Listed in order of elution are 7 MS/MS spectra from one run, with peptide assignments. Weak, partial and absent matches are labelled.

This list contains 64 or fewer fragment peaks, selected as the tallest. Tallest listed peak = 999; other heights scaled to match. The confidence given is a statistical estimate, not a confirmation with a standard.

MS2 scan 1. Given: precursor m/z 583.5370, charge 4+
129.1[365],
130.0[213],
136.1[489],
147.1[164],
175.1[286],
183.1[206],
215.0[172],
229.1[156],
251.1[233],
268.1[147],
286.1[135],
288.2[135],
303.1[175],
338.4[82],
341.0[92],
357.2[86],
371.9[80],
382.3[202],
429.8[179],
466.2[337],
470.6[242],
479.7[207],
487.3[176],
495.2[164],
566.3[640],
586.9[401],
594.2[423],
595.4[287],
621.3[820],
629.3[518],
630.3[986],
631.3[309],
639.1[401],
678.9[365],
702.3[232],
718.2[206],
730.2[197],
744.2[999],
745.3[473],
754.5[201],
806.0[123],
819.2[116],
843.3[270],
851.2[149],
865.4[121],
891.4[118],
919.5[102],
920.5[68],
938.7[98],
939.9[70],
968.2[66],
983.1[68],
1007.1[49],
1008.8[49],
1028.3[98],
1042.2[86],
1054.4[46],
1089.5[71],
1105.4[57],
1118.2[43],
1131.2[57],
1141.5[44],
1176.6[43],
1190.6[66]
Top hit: SRLEAYHTMTSPLVDYYQR with an M+1 precursor
P(correct): 0.99
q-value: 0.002; Residues whose order the peaks leave open: S1-L3, E4-Y6, H7-T8, P12-L13
Assigned peaks:
129.1[365] ?,
130.0[213] ?,
136.1[489] imm(Y),
147.1[164] ?,
175.1[286] y_1,
183.1[206] ?,
215.0[172] ?,
229.1[156] ?,
251.1[233] ?,
268.1[147] ?,
286.1[135] y_2-NH3,
288.2[135] ?,
303.1[175] y_2,
338.4[82] ?,
341.0[92] ?,
357.2[86] b_3,
371.9[80] ?,
382.3[202] ?,
429.8[179] ?,
466.2[337] y_3,
470.6[242] ?,
479.7[207] b_8++,
487.3[176] ?,
495.2[164] ?,
566.3[640] ?,
586.9[401] b_10-H2O++,
594.2[423] ?,
595.4[287] ?,
621.3[820] y_10++,
629.3[518] y_4,
630.3[986] b_11-H2O++,
631.3[309] ?,
639.1[401] b_11++,
678.9[365] b_12-H2O++,
702.3[232] b_6-H2O,
718.2[206] ?,
730.2[197] ?,
744.2[999] y_5,
745.3[473] y_5 13C,
754.5[201] ?,
806.0[123] y_13++,
819.2[116] ?,
843.3[270] y_6,
851.2[149] b_15++,
865.4[121] ?,
891.4[118] ?,
919.5[102] ?,
920.5[68] ?,
938.7[98] ?,
939.9[70] ?,
968.2[66] ?,
983.1[68] ?,
1007.1[49] ?,
1008.8[49] ?,
1028.3[98] ?,
1042.2[86] ?,
1054.4[46] ?,
1089.5[71] b_9,
1105.4[57] ?,
1118.2[43] ?,
1131.2[57] ?,
1141.5[44] ?,
1176.6[43] ?,
1190.6[66] b_10

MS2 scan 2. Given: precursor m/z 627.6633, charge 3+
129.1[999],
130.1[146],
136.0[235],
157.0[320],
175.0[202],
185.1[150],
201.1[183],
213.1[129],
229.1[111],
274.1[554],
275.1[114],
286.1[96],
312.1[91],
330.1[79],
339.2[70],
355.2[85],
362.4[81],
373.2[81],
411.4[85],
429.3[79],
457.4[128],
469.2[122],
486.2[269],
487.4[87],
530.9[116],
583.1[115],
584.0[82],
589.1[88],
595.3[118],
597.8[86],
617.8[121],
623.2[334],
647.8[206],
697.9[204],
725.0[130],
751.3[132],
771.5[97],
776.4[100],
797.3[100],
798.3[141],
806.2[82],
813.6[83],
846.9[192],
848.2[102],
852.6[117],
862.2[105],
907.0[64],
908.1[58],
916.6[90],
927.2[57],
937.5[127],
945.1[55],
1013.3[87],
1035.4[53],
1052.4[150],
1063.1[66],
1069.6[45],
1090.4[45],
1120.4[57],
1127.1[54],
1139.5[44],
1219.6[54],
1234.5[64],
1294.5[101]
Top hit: GVESIVEIDWKHPDVR with an M+2 precursor
P(correct): 0.99
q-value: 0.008; From protein: Eukaryotic translation initiation factor 2D (eif2d.S, A1L106); Residues whose order the peaks leave open: G1-V2, I5-V6, E7-I8, H12-D14
Assigned peaks:
129.1[999] a_2,
130.1[146] ?,
136.0[235] ?,
157.0[320] b_2,
175.0[202] y_1,
185.1[150] ?,
201.1[183] ?,
213.1[129] ?,
229.1[111] ?,
274.1[554] y_2,
275.1[114] ?,
286.1[96] b_3,
312.1[91] y_5++,
330.1[79] ?,
339.2[70] ?,
355.2[85] b_4-H2O,
362.4[81] ?,
373.2[81] b_4,
411.4[85] ?,
429.3[79] ?,
457.4[128] ?,
469.2[122] ?,
486.2[269] y_4 or b_5,
487.4[87] ?,
530.9[116] ?,
583.1[115] ?,
584.0[82] ?,
589.1[88] ?,
595.3[118] ?,
597.8[86] ?,
617.8[121] ?,
623.2[334] y_5,
647.8[206] y_10++,
697.9[204] ?,
725.0[130] ?,
751.3[132] y_6,
771.5[97] ?,
776.4[100] ?,
797.3[100] y_13++,
798.3[141] ?,
806.2[82] ?,
813.6[83] ?,
846.9[192] ?,
848.2[102] ?,
852.6[117] ?,
862.2[105] y_14++,
907.0[64] ?,
908.1[58] ?,
916.6[90] ?,
927.2[57] ?,
937.5[127] y_7,
945.1[55] ?,
1013.3[87] ?,
1035.4[53] y_8-NH3,
1052.4[150] y_8,
1063.1[66] ?,
1069.6[45] ?,
1090.4[45] ?,
1120.4[57] ?,
1127.1[54] ?,
1139.5[44] ?,
1219.6[54] ?,
1234.5[64] ?,
1294.5[101] y_10

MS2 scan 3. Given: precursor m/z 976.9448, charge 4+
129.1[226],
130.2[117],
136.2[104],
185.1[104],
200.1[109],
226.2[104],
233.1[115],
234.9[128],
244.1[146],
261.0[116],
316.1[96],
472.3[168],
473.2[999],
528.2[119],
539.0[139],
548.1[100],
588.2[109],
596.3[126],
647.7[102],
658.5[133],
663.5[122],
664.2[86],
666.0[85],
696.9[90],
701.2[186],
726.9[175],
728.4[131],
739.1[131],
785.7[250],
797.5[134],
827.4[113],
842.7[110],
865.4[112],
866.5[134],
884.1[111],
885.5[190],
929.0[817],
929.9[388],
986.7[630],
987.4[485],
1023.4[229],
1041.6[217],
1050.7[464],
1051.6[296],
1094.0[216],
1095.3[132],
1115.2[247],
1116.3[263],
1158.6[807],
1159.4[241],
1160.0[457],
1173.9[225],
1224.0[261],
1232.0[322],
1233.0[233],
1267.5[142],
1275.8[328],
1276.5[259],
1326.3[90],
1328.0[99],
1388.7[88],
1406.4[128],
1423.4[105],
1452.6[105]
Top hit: IADSQDDSM(ox)DPYSFSEQDSSLNENLSQSLRPQRK with an M+1 precursor
P(correct): 0.90
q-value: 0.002; From protein: Maternal DNA replication licensing factor mcm3 (mmcm3, P49739); Residues whose order the peaks leave open: I1-A2, D3-Y12, S20-L21, N22-E23, N24-S28, L29-R30, P31-K34
Assigned peaks:
129.1[226] y_1-H2O,
130.2[117] ?,
136.2[104] imm(Y),
185.1[104] b_2,
200.1[109] ?,
226.2[104] ?,
233.1[115] ?,
234.9[128] ?,
244.1[146] ?,
261.0[116] ?,
316.1[96] ?,
472.3[168] ?,
473.2[999] ?,
528.2[119] y_4,
539.0[139] ?,
548.1[100] ?,
588.2[109] ?,
596.3[126] ?,
647.7[102] ?,
658.5[133] ?,
663.5[122] ?,
664.2[86] y_11++,
666.0[85] ?,
696.9[90] ?,
701.2[186] ?,
726.9[175] ?,
728.4[131] y_12++ or b_7-NH3,
739.1[131] ?,
785.7[250] y_13++,
797.5[134] y_6,
827.4[113] ?,
842.7[110] ?,
865.4[112] ?,
866.5[134] y_7-H2O,
884.1[111] ?,
885.5[190] y_15++,
929.0[817] y_16++,
929.9[388] ?,
986.7[630] y_17++,
987.4[485] ?,
1023.4[229] ?,
1041.6[217] ?,
1050.7[464] y_18++,
1051.6[296] ?,
1094.0[216] ?,
1095.3[132] ?,
1115.2[247] y_19++,
1116.3[263] ?,
1158.6[807] y_20++,
1159.4[241] ?,
1160.0[457] ?,
1173.9[225] ?,
1224.0[261] ?,
1232.0[322] y_21++,
1233.0[233] ?,
1267.5[142] ?,
1275.8[328] y_22++,
1276.5[259] ?,
1326.3[90] ?,
1328.0[99] ?,
1388.7[88] ?,
1406.4[128] ?,
1423.4[105] ?,
1452.6[105] ?

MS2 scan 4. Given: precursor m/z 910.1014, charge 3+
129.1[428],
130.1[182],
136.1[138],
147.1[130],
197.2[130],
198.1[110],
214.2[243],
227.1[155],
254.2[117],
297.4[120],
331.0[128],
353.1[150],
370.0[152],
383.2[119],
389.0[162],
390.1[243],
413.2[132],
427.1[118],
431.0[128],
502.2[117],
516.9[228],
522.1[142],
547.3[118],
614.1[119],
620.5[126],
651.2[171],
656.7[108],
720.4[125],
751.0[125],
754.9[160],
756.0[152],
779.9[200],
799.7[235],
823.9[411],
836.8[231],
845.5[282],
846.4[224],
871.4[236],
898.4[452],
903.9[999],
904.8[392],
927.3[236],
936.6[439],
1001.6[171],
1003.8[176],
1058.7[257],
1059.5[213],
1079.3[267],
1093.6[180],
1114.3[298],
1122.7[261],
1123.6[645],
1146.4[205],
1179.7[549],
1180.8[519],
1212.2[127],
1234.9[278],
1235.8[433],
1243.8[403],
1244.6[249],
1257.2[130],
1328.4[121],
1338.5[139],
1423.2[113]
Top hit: QLQLEEDAELERQLHEDEEFAR with an M+1 precursor
P(correct): 0.99
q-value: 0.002; From protein: Replication factor C subunit 1 (rfc1.L, A0A974DXM6); Residues whose order the peaks leave open: Q1-L2, L4-E5, E6-D7, E11-L14, H15-D17, F20-R22
Assigned peaks:
129.1[428] ?,
130.1[182] ?,
136.1[138] ?,
147.1[130] ?,
197.2[130] y_3++,
198.1[110] ?,
214.2[243] a_2,
227.1[155] ?,
254.2[117] ?,
297.4[120] ?,
331.0[128] ?,
353.1[150] ?,
370.0[152] ?,
383.2[119] ?,
389.0[162] ?,
390.1[243] ?,
413.2[132] ?,
427.1[118] ?,
431.0[128] ?,
502.2[117] ?,
516.9[228] y_8++,
522.1[142] y_4,
547.3[118] ?,
614.1[119] ?,
620.5[126] ?,
651.2[171] y_5,
656.7[108] ?,
720.4[125] ?,
751.0[125] ?,
754.9[160] ?,
756.0[152] ?,
779.9[200] y_12++,
799.7[235] ?,
823.9[411] ?,
836.8[231] y_13++,
845.5[282] ?,
846.4[224] ?,
871.4[236] ?,
898.4[452] ?,
903.9[999] parent-H2O+++,
904.8[392] ?,
927.3[236] b_8,
936.6[439] y_15++,
1001.6[171] ?,
1003.8[176] ?,
1058.7[257] y_17++,
1059.5[213] ?,
1079.3[267] ?,
1093.6[180] ?,
1114.3[298] ?,
1122.7[261] ?,
1123.6[645] ?,
1146.4[205] ?,
1179.7[549] y_19++,
1180.8[519] ?,
1212.2[127] ?,
1234.9[278] ?,
1235.8[433] ?,
1243.8[403] y_20++,
1244.6[249] ?,
1257.2[130] ?,
1328.4[121] ?,
1338.5[139] ?,
1423.2[113] ?

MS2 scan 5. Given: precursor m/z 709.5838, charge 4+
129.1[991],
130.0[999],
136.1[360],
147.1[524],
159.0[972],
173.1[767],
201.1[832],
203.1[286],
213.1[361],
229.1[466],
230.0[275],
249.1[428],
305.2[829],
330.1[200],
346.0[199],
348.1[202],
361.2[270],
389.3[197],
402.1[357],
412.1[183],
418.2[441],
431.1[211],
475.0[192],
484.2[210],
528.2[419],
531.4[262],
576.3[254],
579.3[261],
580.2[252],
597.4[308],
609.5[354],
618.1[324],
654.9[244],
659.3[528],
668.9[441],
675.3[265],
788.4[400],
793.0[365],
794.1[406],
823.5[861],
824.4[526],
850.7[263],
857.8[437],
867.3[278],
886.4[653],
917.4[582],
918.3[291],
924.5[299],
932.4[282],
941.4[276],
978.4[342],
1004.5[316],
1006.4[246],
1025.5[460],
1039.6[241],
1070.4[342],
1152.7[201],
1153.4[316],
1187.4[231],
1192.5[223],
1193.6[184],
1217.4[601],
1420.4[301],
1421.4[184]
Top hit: VETFFKDDAN(deam)HDPQWSEEQLISAK
P(correct): 0.60
Also possible: VETFFKDDANHDPQ(deam)WSEEQLISAK, 0.25
The site of the modification is ambiguous.
Assigned peaks, assuming the first:
129.1[991] y_1-H2O,
130.0[999] ?,
136.1[360] ?,
147.1[524] y_1,
159.0[972] imm(W),
173.1[767] ?,
201.1[832] a_2,
203.1[286] ?,
213.1[361] ?,
229.1[466] b_2,
230.0[275] ?,
249.1[428] ?,
305.2[829] y_3,
330.1[200] b_3,
346.0[199] ?,
348.1[202] ?,
361.2[270] ?,
389.3[197] ?,
402.1[357] ?,
412.1[183] ?,
418.2[441] y_4,
431.1[211] ?,
475.0[192] ?,
484.2[210] ?,
528.2[419] ?,
531.4[262] y_5,
576.3[254] ?,
579.3[261] ?,
580.2[252] ?,
597.4[308] ?,
609.5[354] ?,
618.1[324] ?,
654.9[244] ?,
659.3[528] y_6,
668.9[441] ?,
675.3[265] ?,
788.4[400] y_7,
793.0[365] ?,
794.1[406] ?,
823.5[861] b_14++,
824.4[526] ?,
850.7[263] ?,
857.8[437] ?,
867.3[278] b_7,
886.4[653] ?,
917.4[582] y_8,
918.3[291] y_8 13C,
924.5[299] ?,
932.4[282] ?,
941.4[276] ?,
978.4[342] ?,
1004.5[316] y_9,
1006.4[246] ?,
1025.5[460] ?,
1039.6[241] ?,
1070.4[342] ?,
1152.7[201] ?,
1153.4[316] b_19++,
1187.4[231] ?,
1192.5[223] ?,
1193.6[184] ?,
1217.4[601] ?,
1420.4[301] ?,
1421.4[184] ?

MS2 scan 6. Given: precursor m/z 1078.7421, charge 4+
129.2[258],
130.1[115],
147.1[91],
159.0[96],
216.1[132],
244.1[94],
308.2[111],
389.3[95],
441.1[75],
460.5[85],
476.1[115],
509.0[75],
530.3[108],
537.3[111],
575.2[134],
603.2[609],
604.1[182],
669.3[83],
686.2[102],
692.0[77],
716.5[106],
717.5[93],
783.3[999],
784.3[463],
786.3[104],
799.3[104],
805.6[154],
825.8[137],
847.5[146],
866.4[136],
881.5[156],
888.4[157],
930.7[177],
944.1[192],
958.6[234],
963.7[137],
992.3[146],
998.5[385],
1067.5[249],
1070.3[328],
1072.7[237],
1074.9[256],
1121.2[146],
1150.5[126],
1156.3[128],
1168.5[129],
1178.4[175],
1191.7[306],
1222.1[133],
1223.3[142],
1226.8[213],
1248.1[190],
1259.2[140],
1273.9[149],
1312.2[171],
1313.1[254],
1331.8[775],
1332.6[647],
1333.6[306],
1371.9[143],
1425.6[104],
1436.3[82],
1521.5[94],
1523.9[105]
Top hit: WSDDRNDEDDWSKPLAPNDRVEQELFSGSN(deam)TGINFEK
P(correct): 0.50
Also possible: WSDDRNDEDDWSKPLAPNDRVEQELFSGSNTGINFEK with an M+1 precursor, 0.20
The extra dalton could be deamidation or an isotope peak.
Assigned peaks, assuming the first:
129.2[258] y_1-H2O,
130.1[115] ?,
147.1[91] y_1,
159.0[96] imm(W),
216.1[132] ?,
244.1[94] ?,
308.2[111] ?,
389.3[95] b_3,
441.1[75] ?,
460.5[85] ?,
476.1[115] ?,
509.0[75] ?,
530.3[108] ?,
537.3[111] y_4,
575.2[134] ?,
603.2[609] ?,
604.1[182] ?,
669.3[83] ?,
686.2[102] y_18+++,
692.0[77] ?,
716.5[106] ?,
717.5[93] ?,
783.3[999] ?,
784.3[463] ?,
786.3[104] ?,
799.3[104] ?,
805.6[154] ?,
825.8[137] ?,
847.5[146] ?,
866.4[136] ?,
881.5[156] ?,
888.4[157] ?,
930.7[177] b_15++,
944.1[192] ?,
958.6[234] ?,
963.7[137] ?,
992.3[146] ?,
998.5[385] ?,
1067.5[249] y_10,
1070.3[328] ?,
1072.7[237] ?,
1074.9[256] ?,
1121.2[146] ?,
1150.5[126] ?,
1156.3[128] ?,
1168.5[129] ?,
1178.4[175] ?,
1191.7[306] y_21++,
1222.1[133] ?,
1223.3[142] ?,
1226.8[213] ?,
1248.1[190] ?,
1259.2[140] ?,
1273.9[149] ?,
1312.2[171] b_22-H2O++,
1313.1[254] ?,
1331.8[775] y_24++,
1332.6[647] ?,
1333.6[306] ?,
1371.9[143] ?,
1425.6[104] ?,
1436.3[82] ?,
1521.5[94] b_12,
1523.9[105] y_27-H2O++

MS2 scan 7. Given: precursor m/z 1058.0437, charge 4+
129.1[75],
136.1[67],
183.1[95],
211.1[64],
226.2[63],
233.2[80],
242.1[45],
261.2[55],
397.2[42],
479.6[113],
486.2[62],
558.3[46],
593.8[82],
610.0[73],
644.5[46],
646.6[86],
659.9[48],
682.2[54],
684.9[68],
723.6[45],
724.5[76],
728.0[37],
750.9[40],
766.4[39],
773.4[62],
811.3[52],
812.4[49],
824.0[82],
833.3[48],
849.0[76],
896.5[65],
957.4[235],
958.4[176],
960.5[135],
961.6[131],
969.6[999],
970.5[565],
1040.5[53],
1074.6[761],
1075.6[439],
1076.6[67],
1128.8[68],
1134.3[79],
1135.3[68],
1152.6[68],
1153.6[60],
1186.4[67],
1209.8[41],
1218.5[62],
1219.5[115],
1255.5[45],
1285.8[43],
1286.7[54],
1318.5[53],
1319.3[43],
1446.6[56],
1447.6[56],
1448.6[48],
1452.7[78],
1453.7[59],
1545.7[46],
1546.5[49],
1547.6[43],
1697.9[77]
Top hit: FIPREEGPYEVEVTYDGVPIPGSPFPVEAVPSTNPSKVK with an M+1 precursor
P(correct): 0.90
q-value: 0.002; Residues whose order the peaks leave open: F1-I2, P3-E10, V11-E12, Y15-D16, G17-V18, P19-I20, P21-S23, P24-F25, P26-V30, P31-N34, P35-K39
Assigned peaks:
129.1[75] y_1-H2O,
136.1[67] imm(Y),
183.1[95] ?,
211.1[64] ?,
226.2[63] ?,
233.2[80] a_2,
242.1[45] ?,
261.2[55] b_2,
397.2[42] ?,
479.6[113] y_9++,
486.2[62] ?,
558.3[46] y_5,
593.8[82] ?,
610.0[73] b_10++,
644.5[46] ?,
646.6[86] y_19+++,
659.9[48] ?,
682.2[54] ?,
684.9[68] ?,
723.6[45] ?,
724.5[76] ?,
728.0[37] ?,
750.9[40] ?,
766.4[39] ?,
773.4[62] ?,
811.3[52] ?,
812.4[49] ?,
824.0[82] b_14++,
833.3[48] ?,
849.0[76] y_16++,
896.5[65] ?,
957.4[235] y_9,
958.4[176] y_9 13C,
960.5[135] y_19-H2O++,
961.6[131] ?,
969.6[999] y_19++,
970.5[565] ?,
1040.5[53] ?,
1074.6[761] y_21++,
1075.6[439] ?,
1076.6[67] ?,
1128.8[68] ?,
1134.3[79] ?,
1135.3[68] ?,
1152.6[68] y_23++,
1153.6[60] ?,
1186.4[67] ?,
1209.8[41] ?,
1218.5[62] b_10,
1219.5[115] ?,
1255.5[45] ?,
1285.8[43] ?,
1286.7[54] ?,
1318.5[53] ?,
1319.3[43] ?,
1446.6[56] b_12,
1447.6[56] b_12 13C,
1448.6[48] ?,
1452.7[78] y_14,
1453.7[59] y_14 13C,
1545.7[46] b_13,
1546.5[49] b_13 13C,
1547.6[43] ?,
1697.9[77] ?

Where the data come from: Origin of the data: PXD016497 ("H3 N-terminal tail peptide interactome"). The sample was obtained from Xenopus laevis. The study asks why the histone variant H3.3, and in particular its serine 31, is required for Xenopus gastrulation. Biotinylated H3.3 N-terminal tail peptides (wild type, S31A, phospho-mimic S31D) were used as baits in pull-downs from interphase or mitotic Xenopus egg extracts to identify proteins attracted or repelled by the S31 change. Digested with trypsin. Note that the data were acquired on Orbitrap Fusion with HCD fragmentation. MS2 resolution: low (0.5 m/z tolerance).